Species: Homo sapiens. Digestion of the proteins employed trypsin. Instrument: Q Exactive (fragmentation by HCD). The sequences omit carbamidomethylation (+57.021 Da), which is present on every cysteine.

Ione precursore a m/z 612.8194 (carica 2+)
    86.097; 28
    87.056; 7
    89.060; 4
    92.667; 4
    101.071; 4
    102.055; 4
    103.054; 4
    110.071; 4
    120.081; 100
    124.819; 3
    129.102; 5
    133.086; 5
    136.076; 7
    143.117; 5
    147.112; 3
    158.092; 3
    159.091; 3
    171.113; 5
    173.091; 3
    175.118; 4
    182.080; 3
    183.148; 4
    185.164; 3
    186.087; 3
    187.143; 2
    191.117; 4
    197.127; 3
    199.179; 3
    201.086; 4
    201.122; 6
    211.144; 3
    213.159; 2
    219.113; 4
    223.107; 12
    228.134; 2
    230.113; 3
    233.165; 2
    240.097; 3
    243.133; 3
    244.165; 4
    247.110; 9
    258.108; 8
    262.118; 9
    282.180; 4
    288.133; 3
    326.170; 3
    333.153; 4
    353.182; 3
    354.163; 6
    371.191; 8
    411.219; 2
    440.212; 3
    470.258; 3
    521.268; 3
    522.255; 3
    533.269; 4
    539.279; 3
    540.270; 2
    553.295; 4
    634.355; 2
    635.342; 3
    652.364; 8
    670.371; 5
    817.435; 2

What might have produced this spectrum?
QEIVSLFNAFG, firm

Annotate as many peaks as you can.
120.081 [imm. F], 86.097 [imm. L/I], 223.107 [y2], 262.118 [internal FN], 371.191 [b3], 258.108 [b2], 652.364 [b6-18], 87.056 [imm. N], 354.163 [b3-17], 201.122 [internal SL], 670.371 [b6], 219.113 [internal AF], 101.071 [a1], 191.117 [internal AF-28], 333.153 [internal FNA], 102.055 [imm. E], 158.092 [internal NA-28], 243.133 [internal EI], 240.097 [b2-18], 539.279 [b5-18], 470.258 [b4], 230.113 [a2], 185.164 [internal IV-28], 353.182 [b3-18], 186.087 [internal NA], 817.435 [b7], 540.270 [b5-17], 213.159 [internal IV]

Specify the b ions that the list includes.
b2, b3, b4, b6 and b7.

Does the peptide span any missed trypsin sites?
No, none.

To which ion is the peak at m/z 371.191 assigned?
mz=371.191; ion=b3; description=the first 3 residues (QEI), charge 1+